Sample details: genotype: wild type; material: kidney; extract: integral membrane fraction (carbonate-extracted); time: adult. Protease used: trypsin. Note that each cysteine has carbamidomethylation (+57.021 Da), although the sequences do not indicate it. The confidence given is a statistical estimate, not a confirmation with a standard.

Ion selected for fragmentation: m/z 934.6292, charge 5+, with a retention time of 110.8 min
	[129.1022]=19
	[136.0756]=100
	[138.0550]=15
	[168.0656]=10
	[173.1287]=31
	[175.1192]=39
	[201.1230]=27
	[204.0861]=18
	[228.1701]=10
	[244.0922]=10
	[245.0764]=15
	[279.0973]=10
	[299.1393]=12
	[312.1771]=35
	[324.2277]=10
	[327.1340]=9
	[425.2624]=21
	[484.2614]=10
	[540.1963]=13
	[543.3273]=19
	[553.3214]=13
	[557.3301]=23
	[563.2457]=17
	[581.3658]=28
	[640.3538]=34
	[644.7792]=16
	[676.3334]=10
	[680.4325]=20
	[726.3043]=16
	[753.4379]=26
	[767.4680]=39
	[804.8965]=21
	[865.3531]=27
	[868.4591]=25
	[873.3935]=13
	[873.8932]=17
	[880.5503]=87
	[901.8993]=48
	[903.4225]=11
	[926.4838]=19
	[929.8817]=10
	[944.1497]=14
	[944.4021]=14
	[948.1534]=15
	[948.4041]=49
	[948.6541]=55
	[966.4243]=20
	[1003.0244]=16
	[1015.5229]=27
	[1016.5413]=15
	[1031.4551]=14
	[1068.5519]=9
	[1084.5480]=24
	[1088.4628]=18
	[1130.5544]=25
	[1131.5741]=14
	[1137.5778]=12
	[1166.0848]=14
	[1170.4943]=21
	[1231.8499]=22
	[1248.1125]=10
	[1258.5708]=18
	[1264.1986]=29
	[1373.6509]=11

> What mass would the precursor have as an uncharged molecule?
Subtract 1.00728 from the m/z and multiply the result by 5: 4668.110 Da.

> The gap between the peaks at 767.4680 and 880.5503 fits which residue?
Difference 113.0823, in line with leucine or isoleucine (L/I) (residue mass 113.0841).

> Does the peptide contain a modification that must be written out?
None to report.

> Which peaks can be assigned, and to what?
175.1192: y(1)
312.1771: y(2)
425.2624: y(3)
553.3214: y(4)
640.3538: y(5)
753.4379: y(6)
868.4591: y(7)
1015.5229: y(8)
1130.5544: y(9)
1373.6509: y(11)
873.3935: y(15)^2
901.8993: y(16)^2
966.4243: y(17)^2
1088.4628: y(19)^2
201.1230: b(2)
557.3301: b(5)
767.4680: b(7)
880.5503: b(8)
1003.0244: b(18)^2
1084.5480: b(19)^2
1166.0848: b(20)^2
173.1287: a(2)
228.1701: int VK
244.0922: int DQ
245.0764: int DE
279.0973: int YD
299.1393: int YY-CO
324.2277: int PLL
327.1340: int YY
540.1963: int PPDDD
136.0756: imm(Y)
873.8932: y(15)^2 isotope

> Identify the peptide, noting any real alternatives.
TVVKEPLLPPDDDTRDNVYYYDEEGGGEEDQDFDLSQLHR, 99%

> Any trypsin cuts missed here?
2 left uncut: after K4 and R15.

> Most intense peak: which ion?
At m/z 136.0756: imm(Y), corresponding to the immonium ion of tyrosine.

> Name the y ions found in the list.
y1, y2, y3, y4, y5, y6, y7, y8, y9, y11, y15, y16, y17 and y19.

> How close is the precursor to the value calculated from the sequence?
We calculate m/z 934.6283, so the error is +0.9 ppm.